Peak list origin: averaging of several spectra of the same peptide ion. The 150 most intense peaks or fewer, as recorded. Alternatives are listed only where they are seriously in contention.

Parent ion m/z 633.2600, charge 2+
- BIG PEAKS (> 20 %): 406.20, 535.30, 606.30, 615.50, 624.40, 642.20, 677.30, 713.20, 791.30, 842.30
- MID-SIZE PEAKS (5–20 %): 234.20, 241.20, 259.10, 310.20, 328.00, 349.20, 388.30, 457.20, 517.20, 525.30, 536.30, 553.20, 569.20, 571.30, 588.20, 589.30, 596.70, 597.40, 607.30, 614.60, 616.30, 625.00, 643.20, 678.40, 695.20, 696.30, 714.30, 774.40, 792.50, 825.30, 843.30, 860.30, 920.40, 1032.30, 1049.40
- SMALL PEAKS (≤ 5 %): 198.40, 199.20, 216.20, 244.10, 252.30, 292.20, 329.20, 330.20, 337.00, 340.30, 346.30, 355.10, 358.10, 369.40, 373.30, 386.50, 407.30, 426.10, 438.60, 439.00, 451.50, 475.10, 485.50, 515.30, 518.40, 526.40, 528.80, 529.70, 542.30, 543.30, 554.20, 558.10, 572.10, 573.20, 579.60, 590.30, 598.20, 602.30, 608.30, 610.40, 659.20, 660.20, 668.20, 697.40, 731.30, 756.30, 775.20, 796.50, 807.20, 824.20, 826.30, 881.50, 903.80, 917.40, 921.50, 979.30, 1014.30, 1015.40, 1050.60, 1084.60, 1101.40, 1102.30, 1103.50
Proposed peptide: ESEENAAEGDSK - 99%
Modified residues: none
Molecular formula: C48H76N14O26
Order not fixed by the main ion series: E1-S2, S11-K12
What each peak is: 199.20 b2-H2O, 216.20 y2-H2O, 234.20 y2, 328.00 b3-H2O, 349.20 y3, 406.20 y4, 407.30 y4 M+1, 457.20 b4-H2O, 475.10 b4, 517.20 y5-H2O, 525.30 y10²⁺, 535.30 y5, 536.30 y5 M+1, 571.30 b5-H2O, 588.20 y6-H2O, 606.30 y6, 607.30 y6 M+1, 624.40 p-H2O²⁺, 642.20 b6-H2O, 677.30 y7, 678.40 y7 M+1, 713.20 b7-H2O, 731.30 b7, 774.40 y8-NH3, 791.30 y8, 842.30 b8-H2O, 860.30 b8, 917.40 b9, 920.40 y9, 921.50 y9 M+1, 1014.30 b10-H2O, 1032.30 b10, 1049.40 y10, 1050.60 y10 M+1, 1101.40 b11-H2O

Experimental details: Sample origin: Schizosaccharomyces pombe. Peptide fragmentation: CID. Fragment tolerance: 0.5 m/z.